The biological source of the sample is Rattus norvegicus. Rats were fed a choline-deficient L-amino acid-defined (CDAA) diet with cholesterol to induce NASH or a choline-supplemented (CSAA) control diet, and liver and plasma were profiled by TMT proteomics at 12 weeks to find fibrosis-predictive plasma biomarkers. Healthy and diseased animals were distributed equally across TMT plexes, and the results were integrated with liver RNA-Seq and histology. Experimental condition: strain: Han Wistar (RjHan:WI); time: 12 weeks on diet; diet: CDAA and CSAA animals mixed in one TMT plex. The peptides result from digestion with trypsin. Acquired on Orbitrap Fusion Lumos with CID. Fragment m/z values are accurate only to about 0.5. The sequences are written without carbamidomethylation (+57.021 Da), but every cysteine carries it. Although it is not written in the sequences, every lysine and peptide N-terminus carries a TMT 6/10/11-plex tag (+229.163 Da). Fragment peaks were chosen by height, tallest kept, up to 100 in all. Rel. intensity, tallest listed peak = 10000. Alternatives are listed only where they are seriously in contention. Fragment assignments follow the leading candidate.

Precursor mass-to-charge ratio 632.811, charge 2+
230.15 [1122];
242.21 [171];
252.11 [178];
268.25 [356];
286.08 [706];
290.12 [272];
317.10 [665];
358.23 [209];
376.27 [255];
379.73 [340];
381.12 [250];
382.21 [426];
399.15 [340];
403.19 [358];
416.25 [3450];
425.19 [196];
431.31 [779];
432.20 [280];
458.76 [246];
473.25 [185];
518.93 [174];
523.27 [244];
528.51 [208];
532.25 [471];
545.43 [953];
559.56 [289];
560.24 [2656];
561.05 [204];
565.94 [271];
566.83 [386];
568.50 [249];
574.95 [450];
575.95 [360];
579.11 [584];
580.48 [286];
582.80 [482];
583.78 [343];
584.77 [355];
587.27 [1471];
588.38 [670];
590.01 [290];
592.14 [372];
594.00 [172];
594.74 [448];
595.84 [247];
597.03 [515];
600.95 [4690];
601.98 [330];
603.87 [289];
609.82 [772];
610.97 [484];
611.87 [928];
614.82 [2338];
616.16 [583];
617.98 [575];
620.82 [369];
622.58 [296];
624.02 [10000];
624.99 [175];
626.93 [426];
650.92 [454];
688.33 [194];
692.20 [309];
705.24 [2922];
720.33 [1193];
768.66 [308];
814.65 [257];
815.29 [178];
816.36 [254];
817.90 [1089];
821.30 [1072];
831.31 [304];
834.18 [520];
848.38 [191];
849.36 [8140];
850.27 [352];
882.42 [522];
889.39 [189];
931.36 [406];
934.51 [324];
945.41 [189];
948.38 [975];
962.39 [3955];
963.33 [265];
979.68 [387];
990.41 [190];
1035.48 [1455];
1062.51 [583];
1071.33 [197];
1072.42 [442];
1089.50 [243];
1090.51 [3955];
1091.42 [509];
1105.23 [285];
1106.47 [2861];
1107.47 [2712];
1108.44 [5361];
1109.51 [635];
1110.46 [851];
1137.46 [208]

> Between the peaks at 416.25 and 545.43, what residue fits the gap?
The two peaks differ by 129.18; this matches glutamate (E), residue mass 129.04.

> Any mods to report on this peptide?
No, there is none to report.

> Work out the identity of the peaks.
317.10 [b1], 403.19 [a2], 416.25 [y3], 431.31 [b2], 432.20 [b2 iso1], 532.25 [a3], 545.43 [y4], 560.24 [b3], 561.05 [b3 iso1], 624.02 [p-H2O++], 705.24 [y5], 720.33 [b4], 816.36 [y6-H2O], 821.30 [a5], 831.31 [b5-H2O], 849.36 [b5], 850.27 [b5 iso1], 931.36 [y7-NH3], 945.41 [b6-NH3], 948.38 [y7], 962.39 [b6], 963.33 [b6 iso1], 1062.51 [a7], 1072.42 [b7-H2O], 1090.51 [b7], 1091.42 [b7 iso1]

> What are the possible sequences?
SNECELQR [high]

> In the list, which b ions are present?
b1, b2, b3, b4, b5, b6 and b7.

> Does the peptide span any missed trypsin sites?
No, none.

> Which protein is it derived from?
Agrin (Agrn, P25304), residues 113 to 120.

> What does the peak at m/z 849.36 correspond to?
Assignment for m/z 849.36: b5, i.e. the first 5 residues (SNECE), charge 1+.